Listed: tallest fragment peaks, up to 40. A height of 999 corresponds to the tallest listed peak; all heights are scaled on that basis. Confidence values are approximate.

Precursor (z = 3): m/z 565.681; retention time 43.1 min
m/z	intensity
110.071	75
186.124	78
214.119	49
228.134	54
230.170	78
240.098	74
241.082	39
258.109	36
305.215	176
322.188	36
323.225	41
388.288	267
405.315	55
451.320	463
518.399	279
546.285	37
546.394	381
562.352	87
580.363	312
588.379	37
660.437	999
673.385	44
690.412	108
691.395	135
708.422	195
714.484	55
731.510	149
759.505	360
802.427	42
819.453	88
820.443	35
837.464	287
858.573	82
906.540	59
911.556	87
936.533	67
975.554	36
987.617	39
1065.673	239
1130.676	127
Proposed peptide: K[TMTpro]LNVVEQEK[TMTpro], probability 0.95
PTMs: a TMTpro tag on K1 and a TMTpro tag on K9; Chemical formula: C63[13C]14H133N15[15N]4O22; Calculated mass: 1694.0224 Da; Bonds covered: 7 of 8; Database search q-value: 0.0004
Fragment assignments: internal-NV-28 = 186.124; internal-NV = 214.119; internal-LN = 228.134; internal-EQ-18 = 240.098; internal-EQ = 258.109; cleaved tag = 305.215; a_1 = 405.315; y_1 = 451.320; a_2 = 518.399; b_2 = 546.394; y_2-18 = 562.352; y_2 = 580.363; b_3 = 660.437; y_3-18 = 690.412; y_3-17 = 691.395; y_3 = 708.422; a_4 = 731.510; b_4 = 759.505; y_4-18 = 819.453; y_4-17 = 820.443; y_4 = 837.464; b_5 = 858.573; y_5 = 936.533; b_6 = 987.617

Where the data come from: Taxonomy: Rattus norvegicus. Protease for the digest: trypsin. The data come from Q Exactive HF.